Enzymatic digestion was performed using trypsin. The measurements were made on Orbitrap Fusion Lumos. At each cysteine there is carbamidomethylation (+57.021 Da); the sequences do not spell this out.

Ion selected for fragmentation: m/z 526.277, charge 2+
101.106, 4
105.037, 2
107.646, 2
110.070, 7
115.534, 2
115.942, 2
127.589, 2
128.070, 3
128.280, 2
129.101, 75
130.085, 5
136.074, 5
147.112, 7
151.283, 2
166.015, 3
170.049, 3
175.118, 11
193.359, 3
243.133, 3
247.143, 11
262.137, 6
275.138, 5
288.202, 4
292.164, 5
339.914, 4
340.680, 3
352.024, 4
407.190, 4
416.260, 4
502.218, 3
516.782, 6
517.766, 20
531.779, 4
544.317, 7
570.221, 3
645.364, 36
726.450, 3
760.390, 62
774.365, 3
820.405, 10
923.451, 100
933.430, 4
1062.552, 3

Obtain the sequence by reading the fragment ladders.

Precursor m/z 526.277, charge 2+, neutral mass 1050.539 Da.

y series from the C-terminal end, starting value H2O + H+ (19.018):
y1 175.118: +156.100 = R
y2 288.202: +113.084 = L/I
y3 416.260: +128.058 = Q
y4 544.317: +128.057 = Q
y5 645.364: +101.047 = T
y6 760.390: +115.026 = D
y7 923.451: +163.061 = Y
Remainder from the last y ion to MH+: 128.10 = K

b ions: N-terminus first, starting mass one proton (1.007):
b2 292.164: +291.157 = perhaps K + Y (order unknown)
b3 407.190: +115.026 = D

Matched peptide: KYDTQQLR. Calculated mass: 1050.546 Da. These steps cannot tell L from I.

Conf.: confident
Peak identities: 175.118 y1 +R, 288.202 y2 +L, 416.260 y3 +Q, 544.317 y4 +Q, 645.364 y5 +T, 760.390 y6 +D, 923.451 y7 +Y, 292.164 b2 +KY, 407.190 b3 +D, 275.138 b2-NH3, 101.106 a1, 517.766 precursor-NH3++, 136.074 imm Y